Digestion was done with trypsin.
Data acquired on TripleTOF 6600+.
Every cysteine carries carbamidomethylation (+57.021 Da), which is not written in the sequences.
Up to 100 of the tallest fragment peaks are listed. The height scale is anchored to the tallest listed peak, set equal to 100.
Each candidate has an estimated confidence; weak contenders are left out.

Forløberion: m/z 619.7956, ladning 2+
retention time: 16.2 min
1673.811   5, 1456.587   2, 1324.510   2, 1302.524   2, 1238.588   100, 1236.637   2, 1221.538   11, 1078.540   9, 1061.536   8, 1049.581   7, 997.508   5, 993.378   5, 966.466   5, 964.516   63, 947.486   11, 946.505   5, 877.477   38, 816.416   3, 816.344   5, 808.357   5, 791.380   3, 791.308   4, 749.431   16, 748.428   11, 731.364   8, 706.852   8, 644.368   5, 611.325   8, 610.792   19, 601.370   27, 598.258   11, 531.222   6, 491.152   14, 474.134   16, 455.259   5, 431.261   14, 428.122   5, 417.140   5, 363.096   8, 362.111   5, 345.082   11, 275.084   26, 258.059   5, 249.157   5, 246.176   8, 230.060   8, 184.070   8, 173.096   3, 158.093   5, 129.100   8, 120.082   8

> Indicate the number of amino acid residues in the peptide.
Number of residues: 11.

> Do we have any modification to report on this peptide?
No reportable modification.

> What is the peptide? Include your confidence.
CNSEFGINAVK (confident)

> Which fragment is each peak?
431.261 is y4, 601.370 is y6, 748.428 is y7, 877.477 is y8, 964.516 is y9, 1078.540 is y10, 275.084 is b2, 362.111 is b3, 491.152 is b4, 129.100 is y1-H2O, 946.505 is y9-H2O, 947.486 is y9-NH3, 1061.536 is y10-NH3, 258.059 is b2-NH3, 345.082 is b3-NH3, 474.134 is b4-NH3, 791.308 is b7-NH3, 610.792 is parent-H2O²⁺, 1238.588 is parent, 120.082 is imm F